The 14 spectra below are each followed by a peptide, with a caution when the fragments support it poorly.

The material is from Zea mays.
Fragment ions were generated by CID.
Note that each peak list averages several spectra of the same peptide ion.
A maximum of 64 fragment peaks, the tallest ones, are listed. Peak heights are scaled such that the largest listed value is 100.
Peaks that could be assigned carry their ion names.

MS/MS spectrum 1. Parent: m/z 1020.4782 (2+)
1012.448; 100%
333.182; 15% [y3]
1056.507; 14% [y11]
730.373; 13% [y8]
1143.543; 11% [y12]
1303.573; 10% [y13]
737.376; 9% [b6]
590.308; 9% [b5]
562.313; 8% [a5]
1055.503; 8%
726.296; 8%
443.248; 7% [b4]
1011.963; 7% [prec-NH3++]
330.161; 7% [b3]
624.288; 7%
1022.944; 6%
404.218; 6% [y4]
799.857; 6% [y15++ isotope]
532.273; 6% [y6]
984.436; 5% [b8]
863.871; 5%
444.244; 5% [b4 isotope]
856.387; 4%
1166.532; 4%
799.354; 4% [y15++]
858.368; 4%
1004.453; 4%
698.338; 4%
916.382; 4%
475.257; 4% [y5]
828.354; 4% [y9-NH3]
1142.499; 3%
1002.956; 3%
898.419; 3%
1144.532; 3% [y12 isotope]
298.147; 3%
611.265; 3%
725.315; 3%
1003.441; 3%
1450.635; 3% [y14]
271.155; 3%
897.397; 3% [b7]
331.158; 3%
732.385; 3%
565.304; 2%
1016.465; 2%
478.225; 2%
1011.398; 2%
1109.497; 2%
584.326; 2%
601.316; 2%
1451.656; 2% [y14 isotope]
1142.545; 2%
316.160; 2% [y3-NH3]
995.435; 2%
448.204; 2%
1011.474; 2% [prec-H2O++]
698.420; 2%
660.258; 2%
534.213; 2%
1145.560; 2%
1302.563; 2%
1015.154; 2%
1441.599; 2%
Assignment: TDIIFFC[Carbamidomethyl]SPNN[Deamidated]PTGAAASR (confidence 60%); alternatively TDIIFFC[Carbamidomethyl]SPN[Deamidated]NPTGAAASR (confidence 35%)

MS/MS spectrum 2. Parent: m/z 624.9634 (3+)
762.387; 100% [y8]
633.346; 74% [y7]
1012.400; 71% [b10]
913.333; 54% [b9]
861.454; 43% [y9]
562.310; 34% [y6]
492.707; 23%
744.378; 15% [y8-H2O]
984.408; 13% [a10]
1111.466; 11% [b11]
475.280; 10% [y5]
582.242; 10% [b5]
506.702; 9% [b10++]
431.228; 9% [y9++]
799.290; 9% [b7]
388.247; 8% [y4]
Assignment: SDEIHGC[Carbamidomethyl]GGVVEASSGLAK (confidence 99%)

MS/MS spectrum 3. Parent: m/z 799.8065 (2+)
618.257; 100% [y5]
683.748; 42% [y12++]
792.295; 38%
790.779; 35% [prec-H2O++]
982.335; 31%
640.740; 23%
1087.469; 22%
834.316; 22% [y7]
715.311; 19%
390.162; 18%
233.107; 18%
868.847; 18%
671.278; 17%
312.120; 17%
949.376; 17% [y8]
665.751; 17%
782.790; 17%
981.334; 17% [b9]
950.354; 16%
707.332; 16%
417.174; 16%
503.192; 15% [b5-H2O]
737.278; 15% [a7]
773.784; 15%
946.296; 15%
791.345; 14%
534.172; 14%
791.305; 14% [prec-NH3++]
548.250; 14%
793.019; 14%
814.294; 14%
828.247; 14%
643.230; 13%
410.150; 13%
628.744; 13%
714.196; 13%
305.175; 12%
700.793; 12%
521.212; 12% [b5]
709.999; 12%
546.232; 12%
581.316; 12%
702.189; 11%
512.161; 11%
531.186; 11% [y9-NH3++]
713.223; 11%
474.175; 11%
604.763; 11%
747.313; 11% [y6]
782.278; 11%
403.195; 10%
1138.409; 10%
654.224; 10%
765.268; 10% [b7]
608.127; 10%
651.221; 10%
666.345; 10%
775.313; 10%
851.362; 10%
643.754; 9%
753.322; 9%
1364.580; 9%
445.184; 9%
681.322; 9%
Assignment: TMSSNEDSEPEC[Carbamidomethyl]GR (confidence 90%)

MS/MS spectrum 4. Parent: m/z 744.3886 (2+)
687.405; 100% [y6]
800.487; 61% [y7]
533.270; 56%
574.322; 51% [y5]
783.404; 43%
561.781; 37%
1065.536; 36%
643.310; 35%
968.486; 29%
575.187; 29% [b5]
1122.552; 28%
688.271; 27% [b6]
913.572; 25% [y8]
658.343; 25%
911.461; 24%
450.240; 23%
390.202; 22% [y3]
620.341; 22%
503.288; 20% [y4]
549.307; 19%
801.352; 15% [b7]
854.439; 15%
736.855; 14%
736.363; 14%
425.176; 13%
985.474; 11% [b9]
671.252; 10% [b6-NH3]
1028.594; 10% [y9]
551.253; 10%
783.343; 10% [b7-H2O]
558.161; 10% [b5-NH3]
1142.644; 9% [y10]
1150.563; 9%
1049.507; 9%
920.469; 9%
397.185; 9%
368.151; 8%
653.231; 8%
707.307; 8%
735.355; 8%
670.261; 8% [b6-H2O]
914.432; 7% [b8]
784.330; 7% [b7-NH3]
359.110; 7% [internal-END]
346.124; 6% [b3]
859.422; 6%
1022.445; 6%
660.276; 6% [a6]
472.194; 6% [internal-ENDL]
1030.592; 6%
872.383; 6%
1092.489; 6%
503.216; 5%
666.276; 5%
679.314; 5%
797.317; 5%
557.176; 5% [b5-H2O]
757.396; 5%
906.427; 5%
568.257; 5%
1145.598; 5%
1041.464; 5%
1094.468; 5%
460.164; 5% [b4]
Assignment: SEENDLILAISQR (confidence 99%)

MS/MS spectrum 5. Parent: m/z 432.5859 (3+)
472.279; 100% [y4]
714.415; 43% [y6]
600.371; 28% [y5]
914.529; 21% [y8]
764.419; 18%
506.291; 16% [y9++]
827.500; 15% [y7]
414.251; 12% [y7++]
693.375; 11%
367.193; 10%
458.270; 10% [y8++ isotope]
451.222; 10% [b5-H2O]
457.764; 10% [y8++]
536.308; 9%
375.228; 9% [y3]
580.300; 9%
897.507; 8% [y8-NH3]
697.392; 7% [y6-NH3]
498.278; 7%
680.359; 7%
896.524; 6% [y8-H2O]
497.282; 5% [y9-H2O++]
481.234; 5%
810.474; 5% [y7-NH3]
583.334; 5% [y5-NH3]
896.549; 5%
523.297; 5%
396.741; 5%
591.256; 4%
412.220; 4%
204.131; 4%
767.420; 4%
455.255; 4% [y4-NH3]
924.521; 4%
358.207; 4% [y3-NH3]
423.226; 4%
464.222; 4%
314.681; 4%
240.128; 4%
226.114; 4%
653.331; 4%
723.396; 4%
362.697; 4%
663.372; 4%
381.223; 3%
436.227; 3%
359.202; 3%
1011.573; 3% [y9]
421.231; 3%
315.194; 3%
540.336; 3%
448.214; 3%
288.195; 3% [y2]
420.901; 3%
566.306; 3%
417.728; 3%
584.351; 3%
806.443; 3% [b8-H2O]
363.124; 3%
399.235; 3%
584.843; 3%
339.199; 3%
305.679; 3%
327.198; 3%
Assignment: QGVPSLNKPSIR (confidence 99%)

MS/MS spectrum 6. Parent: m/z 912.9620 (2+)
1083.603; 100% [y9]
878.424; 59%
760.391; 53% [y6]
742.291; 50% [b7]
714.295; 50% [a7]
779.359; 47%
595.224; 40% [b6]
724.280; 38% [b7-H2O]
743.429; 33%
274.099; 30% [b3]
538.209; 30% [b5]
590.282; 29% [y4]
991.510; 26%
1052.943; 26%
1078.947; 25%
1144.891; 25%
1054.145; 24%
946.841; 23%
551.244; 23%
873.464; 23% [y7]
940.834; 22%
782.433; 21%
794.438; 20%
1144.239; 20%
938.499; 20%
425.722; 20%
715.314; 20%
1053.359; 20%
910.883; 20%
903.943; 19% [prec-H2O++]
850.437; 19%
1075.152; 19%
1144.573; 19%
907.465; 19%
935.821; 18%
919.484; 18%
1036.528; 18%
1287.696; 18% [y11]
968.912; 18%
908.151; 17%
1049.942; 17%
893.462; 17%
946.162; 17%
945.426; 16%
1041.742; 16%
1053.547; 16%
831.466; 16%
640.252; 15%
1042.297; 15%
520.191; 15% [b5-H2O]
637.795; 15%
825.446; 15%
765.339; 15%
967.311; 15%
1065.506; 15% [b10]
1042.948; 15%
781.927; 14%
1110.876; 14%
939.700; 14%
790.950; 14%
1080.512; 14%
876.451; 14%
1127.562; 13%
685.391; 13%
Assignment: SGEYTGFPILGIEWQK (confidence 90%)

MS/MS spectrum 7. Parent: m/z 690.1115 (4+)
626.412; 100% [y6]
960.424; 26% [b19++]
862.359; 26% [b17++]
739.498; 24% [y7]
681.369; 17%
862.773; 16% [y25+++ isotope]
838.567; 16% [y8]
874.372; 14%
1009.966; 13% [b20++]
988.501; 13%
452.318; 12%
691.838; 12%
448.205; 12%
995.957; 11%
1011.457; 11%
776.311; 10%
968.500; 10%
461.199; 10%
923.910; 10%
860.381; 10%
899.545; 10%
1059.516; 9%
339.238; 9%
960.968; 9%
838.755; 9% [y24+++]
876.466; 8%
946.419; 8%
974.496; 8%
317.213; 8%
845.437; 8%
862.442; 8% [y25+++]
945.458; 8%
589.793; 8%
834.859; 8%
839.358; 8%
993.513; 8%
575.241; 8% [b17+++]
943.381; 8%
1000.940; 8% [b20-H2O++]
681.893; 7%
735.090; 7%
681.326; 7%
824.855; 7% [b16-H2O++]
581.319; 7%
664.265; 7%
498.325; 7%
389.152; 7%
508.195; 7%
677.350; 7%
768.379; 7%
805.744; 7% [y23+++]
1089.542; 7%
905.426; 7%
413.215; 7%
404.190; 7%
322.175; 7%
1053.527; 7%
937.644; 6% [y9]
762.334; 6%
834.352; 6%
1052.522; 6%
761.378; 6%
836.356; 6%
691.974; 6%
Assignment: TAAVSEDHMLSNHGTDGPVVIPGVLLK (confidence 90%)

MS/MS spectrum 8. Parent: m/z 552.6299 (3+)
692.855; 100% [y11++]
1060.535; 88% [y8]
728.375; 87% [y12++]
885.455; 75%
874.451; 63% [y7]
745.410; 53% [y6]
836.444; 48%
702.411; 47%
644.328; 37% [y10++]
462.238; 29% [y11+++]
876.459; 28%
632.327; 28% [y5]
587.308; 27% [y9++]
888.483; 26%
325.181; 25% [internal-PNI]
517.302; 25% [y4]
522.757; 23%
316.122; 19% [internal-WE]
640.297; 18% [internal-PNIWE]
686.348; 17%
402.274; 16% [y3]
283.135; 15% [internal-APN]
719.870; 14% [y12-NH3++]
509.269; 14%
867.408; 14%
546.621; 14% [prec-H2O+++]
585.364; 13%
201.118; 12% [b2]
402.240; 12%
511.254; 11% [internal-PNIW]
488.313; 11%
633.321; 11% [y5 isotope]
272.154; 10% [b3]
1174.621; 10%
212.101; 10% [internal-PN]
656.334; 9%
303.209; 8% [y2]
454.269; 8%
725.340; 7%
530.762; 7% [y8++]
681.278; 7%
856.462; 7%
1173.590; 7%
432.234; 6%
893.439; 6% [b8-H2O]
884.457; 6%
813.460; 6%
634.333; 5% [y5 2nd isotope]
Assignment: SLAPNIWELDDVKR (confidence 99%)

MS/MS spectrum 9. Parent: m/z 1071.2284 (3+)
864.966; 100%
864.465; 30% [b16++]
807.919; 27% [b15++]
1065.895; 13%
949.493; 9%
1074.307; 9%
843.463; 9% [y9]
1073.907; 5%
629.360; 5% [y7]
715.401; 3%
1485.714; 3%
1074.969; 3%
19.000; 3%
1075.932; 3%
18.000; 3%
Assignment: RLPVVNPTTEAHIGEIPAGTAEDVDAAVAAAR (confidence 60%)

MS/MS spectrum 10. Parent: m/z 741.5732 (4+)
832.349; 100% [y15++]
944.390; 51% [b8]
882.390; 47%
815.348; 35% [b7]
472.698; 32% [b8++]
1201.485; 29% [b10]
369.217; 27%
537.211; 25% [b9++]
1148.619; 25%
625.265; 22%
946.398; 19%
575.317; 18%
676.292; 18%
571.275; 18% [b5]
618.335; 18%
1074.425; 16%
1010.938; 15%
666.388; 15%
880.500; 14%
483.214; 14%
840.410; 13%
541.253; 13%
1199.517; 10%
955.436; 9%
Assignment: SRPTEEDEEQVGVVDHSDNNGEMYAR (confidence 60%)

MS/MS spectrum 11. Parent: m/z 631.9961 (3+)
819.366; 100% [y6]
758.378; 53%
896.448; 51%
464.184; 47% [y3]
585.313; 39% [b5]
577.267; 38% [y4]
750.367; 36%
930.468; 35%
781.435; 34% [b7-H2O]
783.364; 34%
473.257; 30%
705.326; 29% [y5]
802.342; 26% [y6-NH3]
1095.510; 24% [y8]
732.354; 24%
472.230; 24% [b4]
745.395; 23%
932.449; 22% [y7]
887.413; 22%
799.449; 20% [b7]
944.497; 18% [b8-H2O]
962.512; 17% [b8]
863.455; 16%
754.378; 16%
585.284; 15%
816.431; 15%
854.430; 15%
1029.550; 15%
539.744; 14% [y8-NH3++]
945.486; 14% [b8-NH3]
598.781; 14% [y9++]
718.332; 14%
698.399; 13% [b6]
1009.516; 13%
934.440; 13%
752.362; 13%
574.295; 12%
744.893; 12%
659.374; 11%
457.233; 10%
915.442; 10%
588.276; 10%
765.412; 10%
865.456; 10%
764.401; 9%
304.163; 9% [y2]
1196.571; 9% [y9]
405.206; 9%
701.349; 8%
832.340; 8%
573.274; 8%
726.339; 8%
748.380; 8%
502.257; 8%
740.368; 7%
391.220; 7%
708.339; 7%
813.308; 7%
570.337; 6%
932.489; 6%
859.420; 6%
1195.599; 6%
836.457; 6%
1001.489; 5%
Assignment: TQELILTYINQLC[Carbamidomethyl]ER (confidence 99%)

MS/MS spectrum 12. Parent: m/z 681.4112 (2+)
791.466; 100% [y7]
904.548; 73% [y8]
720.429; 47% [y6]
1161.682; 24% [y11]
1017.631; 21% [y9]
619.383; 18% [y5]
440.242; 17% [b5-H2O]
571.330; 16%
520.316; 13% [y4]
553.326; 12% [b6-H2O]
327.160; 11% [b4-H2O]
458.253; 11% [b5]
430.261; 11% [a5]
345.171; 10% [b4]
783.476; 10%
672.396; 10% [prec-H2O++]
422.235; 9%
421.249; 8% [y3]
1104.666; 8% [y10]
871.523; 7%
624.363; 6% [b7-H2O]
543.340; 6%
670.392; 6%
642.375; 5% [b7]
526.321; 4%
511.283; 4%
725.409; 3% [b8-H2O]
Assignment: SLGSLLATVVVFR (confidence 99%)

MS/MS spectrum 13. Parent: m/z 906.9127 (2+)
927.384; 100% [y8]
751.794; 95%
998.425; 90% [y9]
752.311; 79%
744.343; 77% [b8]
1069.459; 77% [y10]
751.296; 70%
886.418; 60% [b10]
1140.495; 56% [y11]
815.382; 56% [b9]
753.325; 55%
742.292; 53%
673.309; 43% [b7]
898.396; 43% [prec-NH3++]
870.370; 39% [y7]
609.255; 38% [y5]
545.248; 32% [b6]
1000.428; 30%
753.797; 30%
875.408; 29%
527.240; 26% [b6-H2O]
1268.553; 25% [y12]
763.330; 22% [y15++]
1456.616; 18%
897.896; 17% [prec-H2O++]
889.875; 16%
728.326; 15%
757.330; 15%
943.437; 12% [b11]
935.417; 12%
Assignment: SSLAGEQAAAGNFDTAM[Oxidation]R (confidence 90%)

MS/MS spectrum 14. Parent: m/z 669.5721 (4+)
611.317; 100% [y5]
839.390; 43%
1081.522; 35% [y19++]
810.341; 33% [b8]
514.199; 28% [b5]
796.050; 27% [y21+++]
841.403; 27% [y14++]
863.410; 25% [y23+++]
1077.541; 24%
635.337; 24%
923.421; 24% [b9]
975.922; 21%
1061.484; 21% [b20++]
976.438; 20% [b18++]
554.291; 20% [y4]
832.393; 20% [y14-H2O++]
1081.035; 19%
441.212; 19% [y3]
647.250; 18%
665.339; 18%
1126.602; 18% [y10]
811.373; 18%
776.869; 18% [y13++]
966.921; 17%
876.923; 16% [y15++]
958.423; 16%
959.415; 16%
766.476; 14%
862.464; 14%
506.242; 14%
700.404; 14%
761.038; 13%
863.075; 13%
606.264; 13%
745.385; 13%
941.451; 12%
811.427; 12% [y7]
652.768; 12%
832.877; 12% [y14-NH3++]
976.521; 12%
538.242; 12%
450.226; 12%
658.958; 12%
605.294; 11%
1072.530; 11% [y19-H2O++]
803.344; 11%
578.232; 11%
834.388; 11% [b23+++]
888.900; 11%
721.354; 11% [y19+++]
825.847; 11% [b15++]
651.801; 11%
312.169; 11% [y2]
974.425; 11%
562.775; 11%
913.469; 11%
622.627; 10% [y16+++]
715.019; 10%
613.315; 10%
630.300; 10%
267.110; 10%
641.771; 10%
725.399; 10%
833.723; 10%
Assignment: SAMSHPQALAQ[Deamidated]C[Carbamidomethyl]EHTLTSLGIEHR (confidence 99%)